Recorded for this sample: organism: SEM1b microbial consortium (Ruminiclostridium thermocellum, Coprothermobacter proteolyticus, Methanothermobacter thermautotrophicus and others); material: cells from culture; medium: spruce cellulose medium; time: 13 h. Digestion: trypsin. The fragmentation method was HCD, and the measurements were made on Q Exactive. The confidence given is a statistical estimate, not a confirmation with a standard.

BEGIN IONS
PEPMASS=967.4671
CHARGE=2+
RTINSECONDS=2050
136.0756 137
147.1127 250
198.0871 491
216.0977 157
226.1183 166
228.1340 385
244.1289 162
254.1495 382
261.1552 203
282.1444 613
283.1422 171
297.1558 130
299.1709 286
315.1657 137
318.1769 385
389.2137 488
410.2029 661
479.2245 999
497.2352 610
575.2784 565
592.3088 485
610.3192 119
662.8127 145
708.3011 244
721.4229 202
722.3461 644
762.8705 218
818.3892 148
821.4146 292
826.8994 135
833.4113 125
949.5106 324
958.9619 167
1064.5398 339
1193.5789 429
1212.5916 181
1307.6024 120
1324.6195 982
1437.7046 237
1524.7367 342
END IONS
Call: (-17.03)-QAVQSIMEDKVFGEAGNK
Confidence: confident, 99%
Mods: cyclisation to pyroglutamate on the N-terminus; Chemical formula: C83H132N22O29S; Theoretical neutral mass: 1932.9251 Da; Precursor error: -2.8 ppm; Matched intensity: 92%; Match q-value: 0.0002; Organism: Acetivibrio thermocellus; Precursor neutral mass: 1932.920 Da; Order not fixed by the main ion series: Q1-V3, G13-E14
Annotated peaks: 479.2245 [b5-H2O], 1324.6195 [y12], 410.2029 [b4], 722.3461 [y7], 282.1444 [b3], 497.2352 [b5], 575.2784 [y6], 198.0871 [internal QS-H2O], 389.2137 [y4], 592.3088 [b6-H2O], 1193.5789 [y11], 228.1340 [internal VQ], 318.1769 [y3], 254.1495 [a3], 1524.7367 [y14], 1064.5398 [y10], 949.5106 [y9], 821.4146 [y8], 299.1709 [internal AVQ], 147.1127 [y1], 1437.7046 [y13], 762.8705 [y14^2], 261.1552 [y2], 1212.5916 [b11], 958.9619 [prec-NH3^2], 244.1289 [y2-NH3], 216.0977 [internal QS], 818.3892 [y15-NH3^2], 662.8127 [y12^2], 315.1657 [internal VQS], 826.8994 [y15^2], 297.1558 [internal VQS-H2O], 1307.6024 [y12-NH3], 610.3192 [b6]